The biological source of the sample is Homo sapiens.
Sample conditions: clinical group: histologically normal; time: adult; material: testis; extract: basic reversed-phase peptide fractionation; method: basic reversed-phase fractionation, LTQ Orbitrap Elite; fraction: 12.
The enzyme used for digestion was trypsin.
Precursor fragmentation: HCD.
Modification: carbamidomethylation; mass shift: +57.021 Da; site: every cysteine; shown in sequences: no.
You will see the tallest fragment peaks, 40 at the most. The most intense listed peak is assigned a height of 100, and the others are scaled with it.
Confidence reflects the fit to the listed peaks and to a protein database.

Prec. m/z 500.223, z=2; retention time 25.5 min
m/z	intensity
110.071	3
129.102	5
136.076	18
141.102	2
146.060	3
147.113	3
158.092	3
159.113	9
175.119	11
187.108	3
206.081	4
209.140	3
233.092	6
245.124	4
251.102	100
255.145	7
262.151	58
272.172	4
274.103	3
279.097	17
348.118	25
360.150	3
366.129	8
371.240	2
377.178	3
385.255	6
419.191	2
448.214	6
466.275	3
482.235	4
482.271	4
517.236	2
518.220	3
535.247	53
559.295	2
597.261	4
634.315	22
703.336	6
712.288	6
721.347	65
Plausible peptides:
- DYSVSAN[Deamidated]SR, high, 99%
Elemental formula: C40H62N12O18
Backbone bonds with an ion: 7 of 8
Source protein: L-lactate dehydrogenase C chain (LDHC, P07864)
Measured neutral mass: 998.431 Da
Stretches of unproven order: D1-Y2
Peak labels:
136.076  imm Y
158.092  y1-NH3
159.113  SV-CO internal
175.119  y1
187.108  SV internal
245.124  y2-NH3
251.102  a2
262.151  y2
274.103  SAN[Deamidated] internal
279.097  b2
348.118  b3-H2O
360.150  y3-NH3
366.129  b3
377.178  y3
448.214  y4
517.236  y5-H2O
518.220  y5-NH3
535.247  y5
634.315  y6
703.336  y7-H2O
721.347  y7